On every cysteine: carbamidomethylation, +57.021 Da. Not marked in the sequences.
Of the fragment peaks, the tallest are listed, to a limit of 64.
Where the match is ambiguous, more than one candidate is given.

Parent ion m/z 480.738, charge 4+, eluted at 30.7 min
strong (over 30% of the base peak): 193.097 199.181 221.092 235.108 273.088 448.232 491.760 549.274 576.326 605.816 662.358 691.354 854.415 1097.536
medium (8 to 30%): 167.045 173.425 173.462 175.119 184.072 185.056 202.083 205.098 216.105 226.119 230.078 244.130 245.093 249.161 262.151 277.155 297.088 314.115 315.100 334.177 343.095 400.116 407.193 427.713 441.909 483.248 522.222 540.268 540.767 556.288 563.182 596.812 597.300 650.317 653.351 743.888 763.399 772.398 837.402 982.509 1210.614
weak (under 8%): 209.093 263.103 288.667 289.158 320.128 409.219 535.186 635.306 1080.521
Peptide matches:
1. NDFGYLIDKYDKWSR: 50%
2. NDFGYIIDKYDKWSR: 50%
Leucine and isoleucine cannot be told apart here.
Observed mass: 1918.923 Da
Peak assignments (best match): 175.119 (y1), 262.151 (y2), 448.232 (y3), 576.326 (y4), 288.667 (y4++), 691.354 (y5), 854.415 (y6), 427.713 (y6++), 982.509 (y7), 491.760 (y7++), 1097.536 (y8), 549.274 (y8++), 1210.614 (y9), 605.816 (y9++), 662.358 (y10++), 441.909 (y10+++), 743.888 (y11++), 772.398 (y12++), 230.078 (b2), 216.105 (y3-NH3++), 483.248 (y7-NH3++), 1080.521 (y8-NH3), 540.268 (y8-H2O++), 596.812 (y9-H2O++), 597.300 (y9-NH3++), 653.351 (y10-H2O++), 763.399 (y12-H2O++), 202.083 (a2), 193.097 (internal-GY-CO), 205.098 (internal-FG), 221.092 (internal-GY), 235.108 (internal-DF-CO), 244.130 (internal-DK), 249.161 (internal-YL-CO), 263.103 (internal-DF), 277.155 (internal-YL), 334.177 (internal-GYL), 407.193 (internal-DKY), 522.222 (internal-DKYD)

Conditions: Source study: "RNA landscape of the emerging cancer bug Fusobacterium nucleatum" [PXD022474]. Sample source (organism): Fusobacterium nucleatum subsp. nucleatum ATCC 23726. Recorded for this sample: strain: ATCC 23726. Enzymatic digestion was performed using trypsin. The instrument was Orbitrap Fusion, and the fragmentation method was HCD.